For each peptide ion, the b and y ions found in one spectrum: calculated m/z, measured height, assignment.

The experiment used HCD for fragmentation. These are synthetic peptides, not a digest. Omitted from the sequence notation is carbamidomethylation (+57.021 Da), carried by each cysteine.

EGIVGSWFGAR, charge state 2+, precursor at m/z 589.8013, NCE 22
175.119[30] [y1]; 187.071[150] [b2]; 246.156[20] [y2]; 300.155[490] [b3]; 303.178[140] [y3]
399.224[170] [b4]; 440.227[180] [y8^2]; 450.246[160] [y4]; 456.245[30] [b5]; 496.769[70] [y9^2]
525.280[70] [y10^2]; 543.277[20] [b6]; 636.325[160] [y5]; 723.357[180] [y6]; 729.357[10] [b7]
780.379[1000] [y7]; 879.447[470] [y8]

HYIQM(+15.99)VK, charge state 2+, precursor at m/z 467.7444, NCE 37
147.113[580] [y1]; 246.181[200] [y2]; 271.640[360] [b4^2]; 301.130[1000] [b2]; 345.157[50] [b5^2]
393.217[350] [y3]; 414.214[320] [b3]; 521.275[150] [y4]; 542.272[690] [b4]; 634.359[290] [y5]
689.308[120] [b5]; 797.423[280] [y6]

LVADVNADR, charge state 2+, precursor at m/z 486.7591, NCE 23
213.160[330] [b2]; 284.197[40] [b3]; 361.183[20] [y3]; 380.683[30] [y7^2]; 399.224[30] [b4]
430.217[30] [y8^2]; 475.226[80] [y4]; 498.292[10] [b5]; 574.294[70] [y5]; 689.321[140] [y6]
760.358[1000] [y7]; 859.427[50] [y8]

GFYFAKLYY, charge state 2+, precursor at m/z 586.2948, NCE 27
182.081[630] [y1]; 205.097[330] [b2]; 345.145[250] [y2]; 368.160[380] [b3]; 402.718[20] [y6^2]
458.229[30] [y3]; 484.250[380] [y7^2]; 515.229[50] [b4]; 586.324[260] [y4]; 657.361[810] [y5]
714.361[50] [b6]; 804.429[1000] [y6]; 827.445[460] [b7]; 967.492[730] [y7]; 990.508[530] [b8]